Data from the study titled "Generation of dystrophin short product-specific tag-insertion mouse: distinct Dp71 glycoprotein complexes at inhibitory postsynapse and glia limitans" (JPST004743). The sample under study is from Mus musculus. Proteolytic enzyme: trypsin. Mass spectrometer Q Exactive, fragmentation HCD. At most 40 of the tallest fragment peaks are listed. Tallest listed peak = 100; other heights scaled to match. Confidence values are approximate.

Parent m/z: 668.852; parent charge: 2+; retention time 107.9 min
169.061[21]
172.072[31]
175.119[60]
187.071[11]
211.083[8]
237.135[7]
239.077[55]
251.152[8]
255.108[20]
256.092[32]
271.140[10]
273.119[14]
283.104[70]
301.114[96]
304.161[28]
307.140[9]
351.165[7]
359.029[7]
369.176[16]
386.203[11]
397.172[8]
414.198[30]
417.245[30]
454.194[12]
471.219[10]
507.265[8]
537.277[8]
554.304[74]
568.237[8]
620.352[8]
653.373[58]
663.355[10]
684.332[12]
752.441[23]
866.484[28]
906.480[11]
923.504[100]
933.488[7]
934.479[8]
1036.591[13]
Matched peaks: 923.504 is y8 | 301.114 is b3 | 554.304 is y4 | 283.104 is b3-H2O | 175.119 is y1 | 653.373 is y5 | 172.072 is int(GN) | 417.245 is y3 | 414.198 is b4 | 866.484 is y7 | 304.161 is y2 | 752.441 is y6 | 169.061 is b2-H2O | 273.119 is a3 | 1036.591 is y9 | 454.194 is b5-NH3 | 684.332 is b7 | 187.071 is b2 | 386.203 is a4 | 906.480 is y8-NH3 | 271.140 is int(GNV) | 471.219 is b5 | 568.237 is b6-NH3 | 537.277 is y4-NH3 | 251.152 is int(HI) | 397.172 is b4-NH3 | 237.135 is int(VH)
Candidate peptides:
- [Formyl]-TGNLGNVVHIER | 0.85
- something unlisted | 0.15
Modified residues: formylation on the N-terminus | Calculated mass: 1335.6895 Da | Share of listed intensity explained: 80% | Protein match: Ribosomal protein eL22-like 1 (Rpl22l1, Q9D7S7) | Residues: 48-59 | Species: Mus musculus | Measured neutral mass: 1335.689 Da | Residues whose order the peaks leave open: T1-G2